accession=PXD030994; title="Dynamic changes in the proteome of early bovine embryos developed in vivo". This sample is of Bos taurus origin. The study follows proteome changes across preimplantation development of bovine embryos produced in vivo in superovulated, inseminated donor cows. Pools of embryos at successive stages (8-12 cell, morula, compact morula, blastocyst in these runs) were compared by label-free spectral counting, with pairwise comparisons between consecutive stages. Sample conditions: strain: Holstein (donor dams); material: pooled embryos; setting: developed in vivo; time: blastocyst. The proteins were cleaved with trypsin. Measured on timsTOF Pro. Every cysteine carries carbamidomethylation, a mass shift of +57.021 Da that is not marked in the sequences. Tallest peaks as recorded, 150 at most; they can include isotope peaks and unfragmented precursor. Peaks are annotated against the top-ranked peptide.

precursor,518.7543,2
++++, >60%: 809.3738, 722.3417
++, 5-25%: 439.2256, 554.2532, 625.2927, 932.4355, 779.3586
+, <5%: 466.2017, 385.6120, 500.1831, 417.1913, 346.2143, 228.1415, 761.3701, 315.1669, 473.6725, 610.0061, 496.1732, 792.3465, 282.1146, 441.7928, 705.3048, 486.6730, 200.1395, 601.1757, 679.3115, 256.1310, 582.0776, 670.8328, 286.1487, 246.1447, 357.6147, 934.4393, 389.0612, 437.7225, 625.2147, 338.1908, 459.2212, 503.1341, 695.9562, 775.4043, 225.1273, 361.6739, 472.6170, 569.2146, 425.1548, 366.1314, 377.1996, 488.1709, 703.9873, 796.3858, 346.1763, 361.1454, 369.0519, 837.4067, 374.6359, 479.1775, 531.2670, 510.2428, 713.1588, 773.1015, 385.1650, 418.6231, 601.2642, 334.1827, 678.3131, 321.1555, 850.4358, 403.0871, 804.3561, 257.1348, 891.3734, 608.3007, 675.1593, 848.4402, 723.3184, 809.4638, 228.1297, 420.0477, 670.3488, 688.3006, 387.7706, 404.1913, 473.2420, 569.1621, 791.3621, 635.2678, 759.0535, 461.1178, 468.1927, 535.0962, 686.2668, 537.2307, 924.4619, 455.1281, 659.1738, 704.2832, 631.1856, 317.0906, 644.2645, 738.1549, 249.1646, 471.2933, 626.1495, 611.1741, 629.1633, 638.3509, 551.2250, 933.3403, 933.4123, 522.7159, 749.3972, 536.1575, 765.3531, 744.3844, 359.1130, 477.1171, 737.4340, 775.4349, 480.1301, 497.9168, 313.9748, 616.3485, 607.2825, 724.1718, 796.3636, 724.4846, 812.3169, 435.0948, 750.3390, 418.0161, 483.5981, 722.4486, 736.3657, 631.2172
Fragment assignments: y3 +TYR (439.2256); y4 +D (554.2532); y5 +A (625.2927); y6 +P (722.3417); y6^2 (361.6739); y7 +S (809.3738); b2 +NI (228.1297); b3 +S (315.1669); y2-NH3 (321.1555); y4-NH3 (537.2307); y5-H2O (607.2825); y7-H2O (791.3621); y7-NH3 (792.3465); a2 (200.1395); precursor-NH3^2 (510.2428)
First choice: NISPADTYR
Confidence: almost certain, 99%
Modified residues: none | Calculated mass: 1035.4985 Da | Intensity explained: 50% | Protein match: NACHT domain-containing protein (A0A3Q1MRD1) | Species: Bos taurus | Measured neutral mass: 1035.494 Da